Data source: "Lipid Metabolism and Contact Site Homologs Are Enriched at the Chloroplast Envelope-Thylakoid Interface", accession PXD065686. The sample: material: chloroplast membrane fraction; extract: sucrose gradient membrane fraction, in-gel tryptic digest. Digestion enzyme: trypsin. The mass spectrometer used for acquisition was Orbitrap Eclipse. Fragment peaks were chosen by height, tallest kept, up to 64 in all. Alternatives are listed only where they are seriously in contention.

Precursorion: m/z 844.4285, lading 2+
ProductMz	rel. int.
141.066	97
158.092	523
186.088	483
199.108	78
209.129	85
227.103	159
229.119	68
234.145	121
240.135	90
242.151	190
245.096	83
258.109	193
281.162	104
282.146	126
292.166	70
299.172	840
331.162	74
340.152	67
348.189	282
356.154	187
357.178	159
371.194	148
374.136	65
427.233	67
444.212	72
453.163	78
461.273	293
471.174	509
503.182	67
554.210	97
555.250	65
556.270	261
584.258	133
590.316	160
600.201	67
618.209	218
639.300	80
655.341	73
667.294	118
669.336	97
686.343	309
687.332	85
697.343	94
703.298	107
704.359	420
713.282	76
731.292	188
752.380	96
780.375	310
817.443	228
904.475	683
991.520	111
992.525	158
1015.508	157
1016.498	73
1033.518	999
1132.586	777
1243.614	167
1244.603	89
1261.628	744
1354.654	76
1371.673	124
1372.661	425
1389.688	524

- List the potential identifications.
  NAIQEVESLNELNSK
Confidence: confident, 99%

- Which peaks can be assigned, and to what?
  y9	1033.518
b3	299.172
y10	1132.586
y11	1261.628
y8	904.475
y12	1389.688
a2	158.092
b2	186.088
y12-NH3	1372.661
y6	704.359
y6-H2O	686.343
y4	461.273
y3	348.189
b5	556.270
y7	817.443
int QE	258.109
int IQ	242.151
y11-H2O	1243.614
y5	590.316
int QEV	357.178
y9-H2O	1015.508
int IQE	371.194
b3-NH3	282.146
y12-H2O	1371.673
y2	234.145
b3-H2O	281.162
y11-NH3	1244.603
y6-NH3	687.332
y3-NH3	331.162
b6	655.341
y9-NH3	1016.498
int ESLN	444.212
int EV	229.119
b4	427.233

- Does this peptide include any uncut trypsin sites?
  None were missed.